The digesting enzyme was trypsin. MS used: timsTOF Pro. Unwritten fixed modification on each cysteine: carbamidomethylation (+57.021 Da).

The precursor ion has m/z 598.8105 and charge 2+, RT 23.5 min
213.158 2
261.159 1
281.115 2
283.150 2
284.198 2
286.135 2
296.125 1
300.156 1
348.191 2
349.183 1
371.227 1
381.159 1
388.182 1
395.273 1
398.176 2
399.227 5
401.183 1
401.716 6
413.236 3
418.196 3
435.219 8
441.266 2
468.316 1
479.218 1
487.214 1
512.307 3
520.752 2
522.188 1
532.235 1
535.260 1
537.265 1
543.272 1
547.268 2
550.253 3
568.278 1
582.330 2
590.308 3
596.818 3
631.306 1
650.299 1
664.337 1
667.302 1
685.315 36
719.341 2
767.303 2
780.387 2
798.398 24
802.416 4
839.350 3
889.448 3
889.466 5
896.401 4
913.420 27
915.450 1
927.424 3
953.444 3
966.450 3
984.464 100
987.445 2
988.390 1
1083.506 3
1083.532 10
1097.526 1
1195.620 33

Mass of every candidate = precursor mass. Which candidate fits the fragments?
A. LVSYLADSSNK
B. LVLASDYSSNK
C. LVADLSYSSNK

C - LVADLSYSSNK. In terms of matched b and y ions, the counts are 7 for A, 6 for B and 12 for C.

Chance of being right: 0.99
Fragment ions: 213.16 (b2), 261.16 (y2), 284.20 (b3), 300.16 (internal ADL), 348.19 (y3), 371.23 (a4), 399.23 (b4), 418.20 (y4-NH3), 435.22 (y4), 512.31 (b5), 590.31 (precursor-NH3 2+), 667.30 (y6-H2O), 685.32 (y6), 780.39 (y7-H2O), 798.40 (y7), 896.40 (y8-NH3), 913.42 (y8), 966.45 (y9-H2O), 984.46 (y9), 1083.53 (y10)